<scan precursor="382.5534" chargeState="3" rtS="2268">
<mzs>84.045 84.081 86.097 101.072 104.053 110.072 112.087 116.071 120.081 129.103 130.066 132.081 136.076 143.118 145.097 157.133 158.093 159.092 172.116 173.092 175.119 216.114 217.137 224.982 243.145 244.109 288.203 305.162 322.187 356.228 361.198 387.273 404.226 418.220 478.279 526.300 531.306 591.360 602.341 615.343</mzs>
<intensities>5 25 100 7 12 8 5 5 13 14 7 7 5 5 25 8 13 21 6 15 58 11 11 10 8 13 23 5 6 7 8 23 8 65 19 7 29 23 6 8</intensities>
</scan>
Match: NKLSTALGWR
Match probability: 99%
Formula: C51H84N16O14 | Calculated mass: 1144.6353 Da | Precursor error: +2.7 ppm | Protein's organism: Streptomyces peucetius | Measured neutral mass: 1144.638 Da | Residues whose order the peaks leave open: N1-K2, S4-T5
Ions assigned:
K-NH3 immonium	84.081
L/I immonium	86.097
R-NH3 immonium	112.087
int(TA-CO)	145.097
y1-NH3	158.093
W immonium	159.092
int(TA)	173.092
y1	175.119
int(GW-CO)	216.114
b2	243.145
int(GW)	244.109
b3	356.228
y2	361.198
y3	418.220
b5-H2O	526.300
y4	531.306
y5	602.341
b6	615.343

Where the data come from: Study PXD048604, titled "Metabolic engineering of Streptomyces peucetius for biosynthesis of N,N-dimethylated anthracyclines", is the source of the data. Species: Streptomyces peucetius subsp. caesius. Digestion enzyme: trypsin. These are HCD spectra acquired on Q Exactive HF.